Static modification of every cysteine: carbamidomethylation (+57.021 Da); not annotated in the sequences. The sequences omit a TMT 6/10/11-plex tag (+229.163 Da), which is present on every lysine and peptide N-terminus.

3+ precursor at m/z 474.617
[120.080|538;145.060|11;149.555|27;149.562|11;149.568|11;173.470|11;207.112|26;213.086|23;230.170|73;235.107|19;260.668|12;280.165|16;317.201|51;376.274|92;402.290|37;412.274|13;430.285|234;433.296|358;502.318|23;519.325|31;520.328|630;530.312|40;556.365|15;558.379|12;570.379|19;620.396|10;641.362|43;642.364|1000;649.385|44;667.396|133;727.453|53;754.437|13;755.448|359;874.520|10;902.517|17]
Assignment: SLPDLFSGK
Posterior probability: 99%
Modifications: only the fixed ones
Elemental formula: C60[13C]8H110N12[15N]2O18
Monoisotopic mass: 1420.8332 Da
Share of listed intensity explained: 94%
Residues whose order the peaks leave open: P3-D4
Marked peaks: y1 = 376.274; y2 = 433.296; y3 = 520.328; y3++ = 260.668; y4 = 667.396; b1 = 317.201; b2 = 430.285; b4 = 642.364; b5 = 755.448; b6 = 902.517; y3-H2O = 502.318; y4-H2O = 649.385; b2-H2O = 412.274; a2 = 402.290; a5 = 727.453; a6 = 874.520; int. SG = 145.060; int. FS-CO = 207.112; int. PD = 213.086; int. FS = 235.107; immonium F = 120.080; intact tag = 230.170

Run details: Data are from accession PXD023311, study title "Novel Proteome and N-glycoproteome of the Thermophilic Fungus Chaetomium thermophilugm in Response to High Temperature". Sample organism: Thermochaetoides thermophila. The sample: strain: CGMCC 3.17990; material: mycelium; medium: CCM medium; time: 3 days growth; temperature: 30, 50 and 55 °C mixed in one TMT set; fraction: 18. The protease here was trypsin. The instrument was Q Exactive Plus, and the fragmentation method was HCD.